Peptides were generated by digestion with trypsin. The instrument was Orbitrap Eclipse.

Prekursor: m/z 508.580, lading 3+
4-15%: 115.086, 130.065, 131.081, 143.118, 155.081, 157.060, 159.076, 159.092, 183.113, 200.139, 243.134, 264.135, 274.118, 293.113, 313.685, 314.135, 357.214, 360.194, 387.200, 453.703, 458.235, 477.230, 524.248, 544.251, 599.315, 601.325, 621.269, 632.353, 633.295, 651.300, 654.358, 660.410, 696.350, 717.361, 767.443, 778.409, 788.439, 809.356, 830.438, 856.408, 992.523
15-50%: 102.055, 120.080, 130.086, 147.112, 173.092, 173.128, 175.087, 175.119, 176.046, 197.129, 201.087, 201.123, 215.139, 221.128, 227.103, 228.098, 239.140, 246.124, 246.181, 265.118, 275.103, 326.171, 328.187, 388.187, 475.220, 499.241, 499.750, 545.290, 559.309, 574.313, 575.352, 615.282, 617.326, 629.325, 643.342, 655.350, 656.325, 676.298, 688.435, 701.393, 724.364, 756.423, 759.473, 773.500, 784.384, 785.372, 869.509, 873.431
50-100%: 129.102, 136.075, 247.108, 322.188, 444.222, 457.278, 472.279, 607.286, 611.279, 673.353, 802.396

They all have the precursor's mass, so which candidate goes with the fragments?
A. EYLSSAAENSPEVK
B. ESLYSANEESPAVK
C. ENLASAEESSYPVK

Answer: A, EYLSSAAENSPEVK. Matched b and y ion counts: 9 for A, 4 for B and 2 for C.

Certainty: high, 99%
Peak annotations: 102.055 [a1]; 129.102 [y1-H2O]; 130.086 [y1-NH3]; 136.075 [immonium Y]; 147.112 [y1]; 246.181 [y2]; 265.118 [a2]; 275.103 [b2-H2O]; 293.113 [b2]; 314.135 [internal-SPE]; 326.171 [internal-PEV]; 357.214 [y3-H2O]; 388.187 [b3-H2O]; 472.279 [y4]; 475.220 [b4-H2O]; 559.309 [y5]; 633.295 [b6-H2O]; 651.300 [b6]; 656.325 [y6-NH3]; 673.353 [y6]; 784.384 [y7-H2O]; 785.372 [y7-NH3]; 802.396 [y7]; 856.408 [y8-NH3]; 873.431 [y8]